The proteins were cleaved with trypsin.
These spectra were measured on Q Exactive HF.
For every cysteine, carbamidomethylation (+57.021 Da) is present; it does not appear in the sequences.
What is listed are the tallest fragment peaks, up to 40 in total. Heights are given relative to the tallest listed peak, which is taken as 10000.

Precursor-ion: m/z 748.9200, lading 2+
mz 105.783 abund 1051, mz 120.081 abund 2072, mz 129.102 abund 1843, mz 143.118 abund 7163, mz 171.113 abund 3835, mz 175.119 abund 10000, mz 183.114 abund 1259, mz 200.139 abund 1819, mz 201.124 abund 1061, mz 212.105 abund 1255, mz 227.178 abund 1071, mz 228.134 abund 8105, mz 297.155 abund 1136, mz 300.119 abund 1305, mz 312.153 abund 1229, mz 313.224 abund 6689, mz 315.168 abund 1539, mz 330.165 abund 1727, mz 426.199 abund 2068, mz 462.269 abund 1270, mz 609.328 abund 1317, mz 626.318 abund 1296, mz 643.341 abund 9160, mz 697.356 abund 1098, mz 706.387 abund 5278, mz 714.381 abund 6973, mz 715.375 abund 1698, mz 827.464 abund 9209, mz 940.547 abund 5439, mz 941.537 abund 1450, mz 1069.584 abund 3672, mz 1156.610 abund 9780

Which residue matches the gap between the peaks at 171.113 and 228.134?
Peak-to-peak difference 57.021; matches glycine (G), residue mass 57.021.

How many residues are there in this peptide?
It contains 14 residues.

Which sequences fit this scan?
LGGISEILAPEIER
Confidence: 0.99

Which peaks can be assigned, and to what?
143.12 -> a2, 171.11 -> b2, 175.12 -> y1, 183.11 -> internal-IS-18, 200.14 -> a3, 201.12 -> internal-IS, 227.18 -> internal-IL, 228.13 -> b3, 312.15 -> internal-ISE-18, 315.17 -> internal-GGIS, 330.17 -> internal-ISE, 462.27 -> y8-17(2+), 626.32 -> y5-17, 643.34 -> y5, 697.36 -> y6-17, 714.38 -> y6, 827.46 -> y7, 940.55 -> y8, 1069.58 -> y9, 1156.61 -> y10